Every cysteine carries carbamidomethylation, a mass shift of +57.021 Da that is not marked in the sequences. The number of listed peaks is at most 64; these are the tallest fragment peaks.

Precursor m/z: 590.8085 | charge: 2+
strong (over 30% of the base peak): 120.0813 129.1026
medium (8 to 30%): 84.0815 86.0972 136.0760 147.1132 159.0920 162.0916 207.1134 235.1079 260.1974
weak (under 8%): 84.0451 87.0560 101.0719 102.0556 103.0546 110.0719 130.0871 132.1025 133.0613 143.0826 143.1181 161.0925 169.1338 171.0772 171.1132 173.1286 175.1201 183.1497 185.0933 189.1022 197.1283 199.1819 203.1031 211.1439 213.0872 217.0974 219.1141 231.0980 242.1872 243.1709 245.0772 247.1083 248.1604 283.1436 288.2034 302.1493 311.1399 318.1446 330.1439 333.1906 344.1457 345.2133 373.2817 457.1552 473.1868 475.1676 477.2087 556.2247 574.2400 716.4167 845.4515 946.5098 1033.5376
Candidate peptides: {"FSTEDEVIKL": "secure"}
Modified residues: none
Elemental formula: C53H85N11O19
Precursor error: +0.1 ppm
Intensity explained: 59%
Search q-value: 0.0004
Interpreted peaks: 84.0451 imm. E-18; 84.0815 imm. K-17; 86.0972 imm. L/I; 102.0556 imm. E; 120.0813 imm. F; 132.1025 y1; 203.1031 internal TE-28; 207.1134 a2; 213.0872 internal TE-18; 217.0974 b2-18; 231.0980 internal TE; 235.1079 b2; 242.1872 y2-18; 243.1709 y2-17; 245.0772 internal ED; 260.1974 y2; 318.1446 b3-18; 344.1457 internal DEV; 373.2817 y3; 473.1868 internal EDEV; 475.1676 internal TEDE; 716.4167 y6; 845.4515 y7; 946.5098 y8; 1033.5376 y9

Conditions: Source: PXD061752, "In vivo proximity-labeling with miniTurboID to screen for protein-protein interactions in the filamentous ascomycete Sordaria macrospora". The sample was taken from Sordaria macrospora. Sample details: material: mycelium, biotin affinity-enriched proteins; medium: Biomalt maize medium. Proteolysis was carried out with trypsin. For these measurements the instrument was Q Exactive HF. The software merged each recognised isotope cluster into one peak at charge 1.